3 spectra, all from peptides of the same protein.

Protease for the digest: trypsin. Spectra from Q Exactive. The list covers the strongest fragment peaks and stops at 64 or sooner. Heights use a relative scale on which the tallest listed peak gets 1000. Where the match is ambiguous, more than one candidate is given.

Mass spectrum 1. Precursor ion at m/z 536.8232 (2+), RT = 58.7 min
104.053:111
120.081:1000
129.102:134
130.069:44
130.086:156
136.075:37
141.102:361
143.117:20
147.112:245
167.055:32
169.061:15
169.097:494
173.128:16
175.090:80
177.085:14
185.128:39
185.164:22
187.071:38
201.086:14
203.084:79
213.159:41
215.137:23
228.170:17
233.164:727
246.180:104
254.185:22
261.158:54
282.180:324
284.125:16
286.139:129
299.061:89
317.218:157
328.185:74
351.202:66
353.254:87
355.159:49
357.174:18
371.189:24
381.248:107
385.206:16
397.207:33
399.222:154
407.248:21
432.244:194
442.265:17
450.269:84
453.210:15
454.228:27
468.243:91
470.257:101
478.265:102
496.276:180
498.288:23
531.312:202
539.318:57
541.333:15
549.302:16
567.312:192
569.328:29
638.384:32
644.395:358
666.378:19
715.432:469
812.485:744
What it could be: {"FIPALVDAVK": "confident, 99%"}
Ions assigned: imm(F) at 120.081, y1-H2O+ at 129.102, y1-NH3+ at 130.086, PA-CO internal at 141.102, y1+ at 147.112, PA internal at 169.097, AL internal at 185.128, LV-CO internal at 185.164, DA internal at 187.071, LV internal at 213.159, y2-H2O+ at 228.170, a2+ at 233.164, y2+ at 246.180, b2+ at 261.158, IPA internal at 282.180, VDA internal at 286.139, y3+ at 317.218, LVD internal at 328.185, PALV internal at 381.248, VDAV internal at 385.206, ALVD internal at 399.222, y4+ at 432.244, PALVD internal at 496.276, y5+ at 531.312, PALVDA internal at 567.312, y6+ at 644.395, y7+ at 715.432, y8+ at 812.485

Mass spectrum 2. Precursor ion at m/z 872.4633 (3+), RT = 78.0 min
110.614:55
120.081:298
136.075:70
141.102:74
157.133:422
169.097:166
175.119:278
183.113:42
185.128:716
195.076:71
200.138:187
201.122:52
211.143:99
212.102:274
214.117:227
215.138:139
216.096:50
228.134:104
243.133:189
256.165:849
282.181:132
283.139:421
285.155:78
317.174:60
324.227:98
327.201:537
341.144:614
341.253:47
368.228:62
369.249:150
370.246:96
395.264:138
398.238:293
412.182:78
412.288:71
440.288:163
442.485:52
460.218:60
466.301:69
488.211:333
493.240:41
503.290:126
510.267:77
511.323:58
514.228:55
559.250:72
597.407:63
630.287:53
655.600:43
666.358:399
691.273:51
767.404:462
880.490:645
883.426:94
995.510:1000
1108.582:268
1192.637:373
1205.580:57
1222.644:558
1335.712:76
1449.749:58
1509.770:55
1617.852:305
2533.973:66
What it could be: {"ALALAAPNEFPANLNIDLTYNTLR": "confident, 99%"}
Ions assigned: imm(F) at 120.081, imm(Y) at 136.075, AP-CO internal at 141.102, a2+ at 157.133, AP internal at 169.097, y1+ at 175.119, b2+ at 185.128, NL-CO internal at 200.138, PN internal at 212.102, LT internal at 215.138, NT internal at 216.096, NL internal at 228.134, b3+ at 256.165, APN internal at 283.139, ALAA internal at 327.201, PNE internal at 341.144, a4+ at 341.253, b4+ at 369.249, APNE internal at 412.182, a5+ at 412.288, b5+ at 440.288, PNEF internal at 488.211, y4+ at 503.290, PANLN internal at 510.267, b6+ at 511.323, y5+ at 666.358, y6+ at 767.404, y7+ at 880.490, y8+ at 995.510, y9+ at 1108.582, y10+ at 1222.644, y11+ at 1335.712, y12+ at 1449.749, y14+ at 1617.852

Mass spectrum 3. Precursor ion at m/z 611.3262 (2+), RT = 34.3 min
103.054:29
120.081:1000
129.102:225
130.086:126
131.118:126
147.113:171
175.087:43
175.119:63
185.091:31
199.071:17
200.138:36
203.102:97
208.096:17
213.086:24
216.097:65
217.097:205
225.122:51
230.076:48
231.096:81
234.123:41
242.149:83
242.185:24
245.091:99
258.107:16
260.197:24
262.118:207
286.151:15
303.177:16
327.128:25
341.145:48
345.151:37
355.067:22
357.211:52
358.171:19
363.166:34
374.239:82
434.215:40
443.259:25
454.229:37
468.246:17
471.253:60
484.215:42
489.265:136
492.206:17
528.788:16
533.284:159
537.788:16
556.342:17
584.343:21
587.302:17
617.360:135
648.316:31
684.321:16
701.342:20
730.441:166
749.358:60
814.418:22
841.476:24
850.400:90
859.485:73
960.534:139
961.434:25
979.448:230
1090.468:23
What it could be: {"FNTEIKDNIK": "confident, 99%"}
Ions assigned: imm(F) at 120.081, y1-H2O+ at 129.102, y1-NH3+ at 130.086, y1+ at 147.113, TE-CO internal at 203.102, TE-H2O internal at 213.086, NT internal at 216.097, DN internal at 230.076, TE internal at 231.096, a2+ at 234.123, y2-H2O+ at 242.185, b2-NH3+ at 245.091, y2+ at 260.197, b2+ at 262.118, b3-H2O+ at 345.151, y3-NH3+ at 357.211, KDN internal at 358.171, b3+ at 363.166, y3+ at 374.239, y4-H2O+ at 471.253, y4+ at 489.265, b4+ at 492.206, y9-H2O++ at 528.788, y9++ at 537.788, y5+ at 617.360, y6+ at 730.441, y7-H2O+ at 841.476, y7+ at 859.485, y8+ at 960.534

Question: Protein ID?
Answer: Lipoprotein (HMPREF9195_00144, A0AA87TG13, Treponema medium).

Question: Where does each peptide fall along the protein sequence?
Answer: ALALAAPNEFPANLNIDLTYNTLR (161-184), FIPALVDAVK (231-240), FNTEIKDNIK (267-276).

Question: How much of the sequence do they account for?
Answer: Covered: 44 of 510 residues = 9%.